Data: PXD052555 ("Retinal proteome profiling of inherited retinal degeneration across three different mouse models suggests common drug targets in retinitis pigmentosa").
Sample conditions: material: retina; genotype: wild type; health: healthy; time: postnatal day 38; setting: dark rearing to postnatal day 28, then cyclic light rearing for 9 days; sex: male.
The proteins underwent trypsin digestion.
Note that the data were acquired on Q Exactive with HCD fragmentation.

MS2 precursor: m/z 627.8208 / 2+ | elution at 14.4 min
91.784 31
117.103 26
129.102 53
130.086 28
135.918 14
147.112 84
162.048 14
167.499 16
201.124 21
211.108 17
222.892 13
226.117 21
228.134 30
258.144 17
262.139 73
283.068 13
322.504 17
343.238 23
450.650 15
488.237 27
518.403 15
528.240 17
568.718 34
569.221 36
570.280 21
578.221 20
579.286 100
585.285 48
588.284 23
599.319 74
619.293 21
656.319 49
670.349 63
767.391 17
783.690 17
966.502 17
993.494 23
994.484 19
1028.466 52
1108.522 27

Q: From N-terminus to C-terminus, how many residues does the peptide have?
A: The peptide has 11 residues.

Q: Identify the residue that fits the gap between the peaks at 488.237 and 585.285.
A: A gap of 97.048 fits proline (P), residue mass 97.053.

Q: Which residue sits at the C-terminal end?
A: K = lysine.

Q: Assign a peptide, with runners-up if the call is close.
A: VVREDAPPEDK - 99%

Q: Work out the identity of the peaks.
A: y1 at 147.112; b5 at 599.319; y2 at 262.139; b6 at 670.349; y1-H2O at 129.102; y6 at 656.319; y5 at 585.285; y1-NH3 at 130.086; b10 at 1108.522; y4 at 488.237; b9 at 993.494; b7 at 767.391